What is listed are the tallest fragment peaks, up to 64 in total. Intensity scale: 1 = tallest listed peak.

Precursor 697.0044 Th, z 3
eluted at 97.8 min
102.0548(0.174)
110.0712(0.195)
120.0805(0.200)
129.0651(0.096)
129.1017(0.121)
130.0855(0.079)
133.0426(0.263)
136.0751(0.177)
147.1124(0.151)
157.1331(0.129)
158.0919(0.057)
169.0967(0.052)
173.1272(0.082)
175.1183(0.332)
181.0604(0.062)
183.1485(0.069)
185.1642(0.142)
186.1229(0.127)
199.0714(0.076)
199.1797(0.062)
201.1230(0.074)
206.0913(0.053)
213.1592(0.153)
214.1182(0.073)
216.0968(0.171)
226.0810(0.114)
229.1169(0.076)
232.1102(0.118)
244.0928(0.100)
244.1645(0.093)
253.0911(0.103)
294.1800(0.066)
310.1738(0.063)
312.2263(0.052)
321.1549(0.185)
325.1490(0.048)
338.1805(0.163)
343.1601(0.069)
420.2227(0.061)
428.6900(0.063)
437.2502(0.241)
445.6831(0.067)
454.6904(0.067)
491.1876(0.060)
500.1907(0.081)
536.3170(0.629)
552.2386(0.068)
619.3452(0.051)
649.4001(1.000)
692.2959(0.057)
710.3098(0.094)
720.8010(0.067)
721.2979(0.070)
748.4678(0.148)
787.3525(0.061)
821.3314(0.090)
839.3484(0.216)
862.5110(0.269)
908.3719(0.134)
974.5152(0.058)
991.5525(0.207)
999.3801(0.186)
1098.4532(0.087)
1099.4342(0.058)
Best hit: ALDHDGTEC(cam)VENVIVVYR, near certain
PTMs: carbamidomethylation on C9 | Chemical formula: C89H141N25O31S | Calculated mass: 2087.9946 Da | Precursor error: -1.5 ppm | Explained intensity: 77% | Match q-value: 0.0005 | Stretches of unproven order: A1-D5, G6-T7
Assigned peaks: 175.1183 y1, 338.1805 y2, 437.2502 y3, 536.3170 y4, 649.4001 y5, 748.4678 y6, 862.5110 y7, 991.5525 y8, 552.2386 b5, 710.3098 b7, 839.3484 b8, 999.3801 b9, 500.1907 b9++, 1098.4532 b10, 720.8010 b13++, 158.0919 y1-NH3, 321.1549 y2-NH3, 420.2227 y3-NH3, 692.2959 b7-H2O, 821.3314 b8-H2O, 491.1876 b9-H2O++, 157.1331 a2, 185.1642 internal-VI-CO, 186.1229 internal-NV-CO, 201.1230 internal-LD-CO, 213.1592 internal-VI, 214.1182 internal-NV, 216.0968 internal-EN-CO, 226.0810 internal-EN-H2O, 229.1169 internal-LD, 244.0928 internal-EN, 253.0911 internal-DH, 312.2263 internal-VIV, 325.1490 internal-VEN-H2O, 343.1601 internal-VEN, 102.0548 imm(E), 110.0712 imm(H), 133.0426 imm(C(cam)), 136.0751 imm(Y), 721.2979 b13++ 13C

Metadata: The protease here was trypsin. Spectra from Q Exactive, fragmentation method HCD.